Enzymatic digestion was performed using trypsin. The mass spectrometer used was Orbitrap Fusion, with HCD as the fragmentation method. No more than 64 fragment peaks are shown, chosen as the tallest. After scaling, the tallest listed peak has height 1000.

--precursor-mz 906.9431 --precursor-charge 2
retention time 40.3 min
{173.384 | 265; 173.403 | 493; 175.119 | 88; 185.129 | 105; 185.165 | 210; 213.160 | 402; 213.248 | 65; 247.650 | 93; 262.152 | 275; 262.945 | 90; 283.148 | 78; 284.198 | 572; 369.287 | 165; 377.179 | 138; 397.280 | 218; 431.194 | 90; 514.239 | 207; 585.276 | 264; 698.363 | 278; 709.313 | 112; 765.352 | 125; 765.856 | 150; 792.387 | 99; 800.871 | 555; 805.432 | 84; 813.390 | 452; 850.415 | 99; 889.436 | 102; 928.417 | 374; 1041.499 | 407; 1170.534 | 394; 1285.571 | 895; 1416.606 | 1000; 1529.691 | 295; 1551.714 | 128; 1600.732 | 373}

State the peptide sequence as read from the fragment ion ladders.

The precursor sits at m/z 906.9431 with charge 2+, so the neutral mass is 1811.872 Da.

y series, reading in from the C-terminus, initial value water plus a proton (19.018):
y1 175.119: +156.101 = R
y2 262.152: +87.033 = S
y3 377.179: +115.027 = D
y4 514.239: +137.060 = H
y5 585.276: +71.037 = A
y6 698.363: +113.087 = L/I
y7 813.390: +115.027 = D
y8 928.417: +115.027 = D
y9 1041.499: +113.082 = L/I
y10 1170.534: +129.035 = E
y11 1285.571: +115.037 = D
y12 1416.606: +131.035 = M
y13 1529.691: +113.085 = L/I
y14 1600.732: +71.041 = A
Last y -> MH+ (whole peptide): 212.15 = maybe L/I + V; order not shown

With a proton (1.007) as the starting point, the b ladder from the N-terminus reads:
b2 213.160: +212.153 = maybe L/I + V; order not shown
b3 284.198: +71.038 = A
b4 397.280: +113.082 = L/I

Partial sequence: <gap 212.153>ALMDELDDLAHDSR. Read L as L or I.

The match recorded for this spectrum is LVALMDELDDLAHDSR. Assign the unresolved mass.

LV accounts for the 212.153 gap (calc. 212.152).
Whole peptide: calculated 1811.872 Da, measured 1811.872.

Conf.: very strong
Matched peaks: {"y1": 175.12, "internal AL": 185.13, "a2": 185.17, "b2": 213.16, "y2": 262.15, "b3": 284.20, "a4": 369.29, "y3": 377.18, "b4": 397.28, "internal ALMD": 431.19, "y4": 514.24, "y5": 585.28, "y6": 698.36, "y13++": 765.35, "y13++ isotope": 765.86, "y14++": 800.87, "y7": 813.39, "y15++": 850.42, "y8": 928.42, "y9": 1041.50, "y10": 1170.53, "y11": 1285.57, "y12": 1416.61, "y13": 1529.69, "y14": 1600.73}